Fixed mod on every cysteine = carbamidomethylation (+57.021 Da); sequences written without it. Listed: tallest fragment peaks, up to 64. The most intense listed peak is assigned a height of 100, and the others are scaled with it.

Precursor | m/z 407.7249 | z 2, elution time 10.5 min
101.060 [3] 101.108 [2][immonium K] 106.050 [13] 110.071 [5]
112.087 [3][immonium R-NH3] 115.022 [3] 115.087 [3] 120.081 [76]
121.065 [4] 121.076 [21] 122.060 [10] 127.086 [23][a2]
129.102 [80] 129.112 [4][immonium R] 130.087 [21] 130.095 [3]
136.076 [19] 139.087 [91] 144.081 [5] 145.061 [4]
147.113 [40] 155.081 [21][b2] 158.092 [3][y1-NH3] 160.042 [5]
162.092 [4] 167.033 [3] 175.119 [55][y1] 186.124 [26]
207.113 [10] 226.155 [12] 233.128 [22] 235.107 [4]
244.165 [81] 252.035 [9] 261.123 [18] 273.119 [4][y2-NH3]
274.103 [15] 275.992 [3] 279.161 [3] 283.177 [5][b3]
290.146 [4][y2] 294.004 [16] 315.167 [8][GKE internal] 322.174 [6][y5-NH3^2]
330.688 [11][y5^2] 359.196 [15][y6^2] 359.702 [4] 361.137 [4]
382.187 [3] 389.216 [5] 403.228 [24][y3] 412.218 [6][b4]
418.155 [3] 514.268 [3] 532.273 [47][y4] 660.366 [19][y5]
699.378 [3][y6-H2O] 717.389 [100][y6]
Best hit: PGKEIDR (almost certain)
Chemical formula: C34H59N11O12; Calculated monoisotopic mass: 813.4345 Da; Matched intensity: 36%; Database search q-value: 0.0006

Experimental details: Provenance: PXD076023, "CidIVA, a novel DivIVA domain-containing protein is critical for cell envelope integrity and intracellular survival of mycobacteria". FLAG immunoprecipitation from cell lysates; reduction with TCEP, alkylation with iodoacetamide, trypsin digestion 16 h at 37 °C, C18 cleanup; LC-MS/MS on Orbitrap, Proteome Discoverer results. Recorded for this sample: organism: Mycobacterium smegmatis; material: cell lysate immunoprecipitate; treatment: anti-FLAG pull-down; time: 12 h growth. The proteins underwent trypsin digestion. Acquisition: HCD on orbitrap.